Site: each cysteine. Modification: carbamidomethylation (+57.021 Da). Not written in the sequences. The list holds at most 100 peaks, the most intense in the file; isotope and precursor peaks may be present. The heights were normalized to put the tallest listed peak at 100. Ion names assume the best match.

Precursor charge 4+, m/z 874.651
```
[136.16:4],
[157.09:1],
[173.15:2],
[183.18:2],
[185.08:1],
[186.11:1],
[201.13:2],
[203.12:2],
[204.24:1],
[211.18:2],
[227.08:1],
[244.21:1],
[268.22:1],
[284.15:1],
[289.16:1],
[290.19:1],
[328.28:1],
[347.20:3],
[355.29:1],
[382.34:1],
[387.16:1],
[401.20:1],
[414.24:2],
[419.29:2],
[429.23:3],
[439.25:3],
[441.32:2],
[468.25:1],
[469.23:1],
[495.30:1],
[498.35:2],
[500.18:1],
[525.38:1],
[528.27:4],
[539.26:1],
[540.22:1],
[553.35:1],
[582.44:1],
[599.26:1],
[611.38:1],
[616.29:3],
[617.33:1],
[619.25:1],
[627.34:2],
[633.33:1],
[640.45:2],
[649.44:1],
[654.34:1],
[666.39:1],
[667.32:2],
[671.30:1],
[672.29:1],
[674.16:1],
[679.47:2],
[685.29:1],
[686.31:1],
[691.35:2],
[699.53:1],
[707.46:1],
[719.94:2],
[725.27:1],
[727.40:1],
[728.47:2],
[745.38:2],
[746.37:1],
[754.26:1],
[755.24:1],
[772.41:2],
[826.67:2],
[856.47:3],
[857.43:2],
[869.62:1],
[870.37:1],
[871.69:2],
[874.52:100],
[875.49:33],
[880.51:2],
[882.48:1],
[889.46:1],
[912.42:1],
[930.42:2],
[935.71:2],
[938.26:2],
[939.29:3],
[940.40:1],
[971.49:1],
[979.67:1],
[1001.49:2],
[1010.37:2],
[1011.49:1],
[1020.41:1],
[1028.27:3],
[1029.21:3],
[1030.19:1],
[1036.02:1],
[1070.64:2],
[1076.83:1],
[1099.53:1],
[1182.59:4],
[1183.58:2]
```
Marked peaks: b2 (185.08) | y3 (289.16) | b4 (468.25) | b5 (539.26) | y6 (616.29) | y6 isotope (617.33) | b7-H2O (649.44) | b7 (667.32) | y7-H3PO4 (685.29) | b10 (882.48) | y20-H3PO4++ (889.46) | y10-H3PO4 (930.42) | b11 (939.29) | b11 isotope (940.40) | b12 (1010.37) | b23-H2O++ (1020.41) | y10 (1028.27) | y11 (1099.53) | b14 (1182.59) | b14 isotope (1183.58)
Peptide call: SPPWAGAGGTGAGDPILDPGLGLGPGQASASS[+79.9663]PDDGGR, strong or SPPWAGAGGTGAGDPILDPGLGLGPGQASAS[+79.9663]SPDDGGR, very weak
Positional isomers that this scan does not fully resolve.
Modified residues: phosphorylation on S32; Chemical formula: C145H224N43O56P; Calculated monoisotopic mass: 3494.5740 Da; Bond coverage: 12 of 37; Observed mass: 3494.575 Da

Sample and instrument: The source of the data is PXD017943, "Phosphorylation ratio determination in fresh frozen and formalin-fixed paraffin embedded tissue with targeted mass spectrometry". Sample: Homo sapiens. Sample conditions: material: fresh frozen brain tissue; clinical group: normal brain. Note that the instrument was Orbitrap Fusion Lumos. Fragment tolerance: 0.5 m/z.